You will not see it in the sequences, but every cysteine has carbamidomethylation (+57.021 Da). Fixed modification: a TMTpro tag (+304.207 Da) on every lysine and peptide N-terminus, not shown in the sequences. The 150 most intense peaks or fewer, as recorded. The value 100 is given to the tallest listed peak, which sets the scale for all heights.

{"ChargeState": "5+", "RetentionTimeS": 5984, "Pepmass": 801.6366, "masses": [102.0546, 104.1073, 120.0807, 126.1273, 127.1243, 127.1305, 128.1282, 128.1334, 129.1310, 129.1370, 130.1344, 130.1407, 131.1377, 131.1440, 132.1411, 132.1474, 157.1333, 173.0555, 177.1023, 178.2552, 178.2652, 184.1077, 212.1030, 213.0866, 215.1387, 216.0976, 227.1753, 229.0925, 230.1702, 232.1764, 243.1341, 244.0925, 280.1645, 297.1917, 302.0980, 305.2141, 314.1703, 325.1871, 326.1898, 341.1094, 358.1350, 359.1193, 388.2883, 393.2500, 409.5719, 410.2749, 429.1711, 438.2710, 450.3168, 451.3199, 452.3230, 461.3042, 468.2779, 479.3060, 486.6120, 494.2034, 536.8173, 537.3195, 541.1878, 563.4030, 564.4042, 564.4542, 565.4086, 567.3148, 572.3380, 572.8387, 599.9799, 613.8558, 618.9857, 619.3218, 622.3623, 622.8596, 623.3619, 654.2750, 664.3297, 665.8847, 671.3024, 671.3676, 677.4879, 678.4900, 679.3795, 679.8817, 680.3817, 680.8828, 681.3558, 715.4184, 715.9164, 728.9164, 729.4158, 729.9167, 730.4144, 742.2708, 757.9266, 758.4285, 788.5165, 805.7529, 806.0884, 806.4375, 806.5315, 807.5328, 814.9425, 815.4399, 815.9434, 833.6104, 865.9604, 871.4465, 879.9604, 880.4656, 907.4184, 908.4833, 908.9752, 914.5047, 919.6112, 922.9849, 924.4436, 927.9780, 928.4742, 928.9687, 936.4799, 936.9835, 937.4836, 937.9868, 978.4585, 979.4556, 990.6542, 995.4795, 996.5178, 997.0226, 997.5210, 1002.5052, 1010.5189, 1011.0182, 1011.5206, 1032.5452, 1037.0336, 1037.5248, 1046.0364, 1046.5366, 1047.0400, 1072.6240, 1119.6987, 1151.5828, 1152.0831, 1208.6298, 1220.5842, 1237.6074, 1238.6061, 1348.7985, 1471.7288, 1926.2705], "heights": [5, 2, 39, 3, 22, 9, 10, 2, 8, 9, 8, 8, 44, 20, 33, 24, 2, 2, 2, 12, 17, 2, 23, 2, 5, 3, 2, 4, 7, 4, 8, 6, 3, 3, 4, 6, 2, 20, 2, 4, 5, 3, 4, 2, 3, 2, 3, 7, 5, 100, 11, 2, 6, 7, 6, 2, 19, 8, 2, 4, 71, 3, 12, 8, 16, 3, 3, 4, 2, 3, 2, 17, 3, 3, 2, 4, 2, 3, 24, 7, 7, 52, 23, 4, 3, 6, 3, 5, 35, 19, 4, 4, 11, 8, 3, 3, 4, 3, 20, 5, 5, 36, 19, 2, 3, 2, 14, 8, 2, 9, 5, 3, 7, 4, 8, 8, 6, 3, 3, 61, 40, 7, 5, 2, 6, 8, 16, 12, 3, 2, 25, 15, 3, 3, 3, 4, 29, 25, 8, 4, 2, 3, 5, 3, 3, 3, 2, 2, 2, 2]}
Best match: YGKDATNVGDEGGFAPNILENNEALELLK (secure, 99%)
Formula: C159[13C]21H286N38[15N]6O57
Monoisotopic mass: 4003.1360 Da
Mass error: +2.6 ppm
Intensity explained: 82%
Measured neutral mass: 4003.147 Da
Order not shown by the fragments: G2-K3, P16-N17, I18-N22
Labelled peaks:
102.05,imm(E)
120.08,imm(F)
126.13,reporter ion
127.12,reporter ion
127.13,reporter ion
128.13,reporter ion
128.13,reporter ion
129.13,reporter ion
129.14,reporter ion
130.13,reporter ion
130.14,reporter ion
131.14,reporter ion
131.14,reporter ion
132.14,reporter ion
132.15,reporter ion
173.06,int. GD
184.11,int. PN-CO
212.10,int. PN
215.14,int. LE-CO
216.10,int. TN
227.18,int. IL
229.09,int. NN
243.13,int. LE
244.09,int. EN
302.10,int. GDE
305.21,tag ion
314.17,int. EAL
325.19,int. PNI
326.19,int. PNI isotope
358.14,int. ENN
359.12,int. GDEG
429.17,int. NNEA
438.27,int. PNIL
451.32,y(1)
452.32,y(1) isotope
468.28,b(1)
479.31,b(3)++
536.82,b(4)++
537.32,b(4)++ isotope
564.40,y(2)
565.41,y(2) isotope
567.31,int. PNILE
572.34,b(5)++
572.84,b(5)++ isotope
613.86,b(6)-H2O++
622.86,b(6)++
623.36,b(6)++ isotope
665.88,y(9)-NH3++
671.37,b(7)-NH3++
677.49,y(3)
678.49,y(3) isotope
679.88,b(7)++
680.38,b(7)++ isotope
680.88,b(7)++ 2nd isotope
681.36,int. PNILEN
729.42,b(8)++
729.92,b(8)++ isotope
730.41,b(8)++ 2nd isotope
757.93,b(9)++
758.43,b(9)++ isotope
788.52,y(4)-H2O
806.44,b(10)-H2O++
806.53,y(4)
807.53,y(4) isotope
815.44,b(10)++
815.94,b(10)++ isotope
871.45,b(11)-NH3++
879.96,b(11)++
880.47,b(11)++ isotope
919.61,y(5)
927.98,b(13)-H2O++
928.47,b(13)-H2O++ isotope
928.97,b(13)-H2O++ 2nd isotope
936.98,b(13)++
937.48,b(13)++ isotope
937.99,b(13)++ 2nd isotope
990.65,y(6)
1010.52,b(14)++
1011.02,b(14)++ isotope
1011.52,b(14)++ 2nd isotope
1037.03,b(15)-H2O++
1046.04,b(15)++
1046.54,b(15)++ isotope
1047.04,b(15)++ 2nd isotope
1072.62,b(4)
1119.70,y(7)
1151.58,b(17)++
1152.08,b(17)++ isotope

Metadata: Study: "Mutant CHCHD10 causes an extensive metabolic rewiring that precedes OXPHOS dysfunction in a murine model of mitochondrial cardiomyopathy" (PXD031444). Species: Mus musculus. Protein cleavage by trypsin. Instrument and fragmentation method: Orbitrap Fusion Lumos, HCD.